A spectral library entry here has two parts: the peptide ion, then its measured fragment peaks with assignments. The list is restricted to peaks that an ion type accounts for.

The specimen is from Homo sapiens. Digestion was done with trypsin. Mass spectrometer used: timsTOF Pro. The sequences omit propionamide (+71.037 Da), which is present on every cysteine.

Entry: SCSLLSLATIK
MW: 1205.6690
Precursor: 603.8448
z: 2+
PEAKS
mass_to_charge 349.119 intensity 123 ann b3
mass_to_charge 361.244 intensity 208 ann y3
mass_to_charge 432.283 intensity 112 ann y4
mass_to_charge 444.190 intensity 194 ann b4-18
mass_to_charge 464.299 intensity 97 ann y9-18^2+
mass_to_charge 575.281 intensity 159 ann b5
mass_to_charge 632.396 intensity 833 ann y6
mass_to_charge 745.479 intensity 693 ann y7
mass_to_charge 858.561 intensity 135 ann y8
mass_to_charge 927.594 intensity 114 ann y9-18
mass_to_charge 945.596 intensity 999 ann y9
Probability: 99%